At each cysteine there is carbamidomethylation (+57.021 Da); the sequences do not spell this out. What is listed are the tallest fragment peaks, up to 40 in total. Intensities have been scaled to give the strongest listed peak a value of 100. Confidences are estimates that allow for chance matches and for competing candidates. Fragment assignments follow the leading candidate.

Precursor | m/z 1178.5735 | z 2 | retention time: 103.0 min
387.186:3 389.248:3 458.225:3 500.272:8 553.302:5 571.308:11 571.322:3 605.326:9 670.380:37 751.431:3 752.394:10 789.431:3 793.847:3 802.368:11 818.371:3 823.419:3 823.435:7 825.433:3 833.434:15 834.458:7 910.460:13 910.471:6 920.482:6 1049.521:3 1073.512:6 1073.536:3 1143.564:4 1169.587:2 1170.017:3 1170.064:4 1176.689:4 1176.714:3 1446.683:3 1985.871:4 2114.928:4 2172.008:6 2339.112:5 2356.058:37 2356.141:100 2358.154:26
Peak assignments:
2356.141	parent
670.380	b_7
833.434	b_8
910.460	y_8
571.308	b_6
752.394	y_6
605.326	y_5
500.272	b_5
823.435	y_7
2172.008	y_19
920.482	b_9
553.302	b_6-H2O
1170.064	parent-NH3²⁺
1073.536	y_9
1049.521	b_10
387.186	b_4
1446.683	b_13
389.248	y_3
1169.587	parent-H2O²⁺
Peptide candidates:
  ALSDLAVYSEYAYSAFSETLR	99%
Formula: C107H158N24O36
Calculated monoisotopic mass: 2355.1271 Da
Precursor error: +2.3 ppm
Protein: Major capsid protein (S3_011, A0A3S8G5Y1)
Location: 2-22
Observed mass: 2355.132 Da

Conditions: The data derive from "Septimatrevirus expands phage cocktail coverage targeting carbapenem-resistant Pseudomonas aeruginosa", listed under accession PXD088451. Septimatrevirus and Pbunavirus phages were isolated and characterized for host range against carbapenem-resistant Pseudomonas aeruginosa, cytotoxicity and cocktail stability. Proteomics was used to characterize a purified phage preparation (virion proteins); a single run is deposited. Proteolysis: trypsin. Spectra were acquired on timsTOF HT.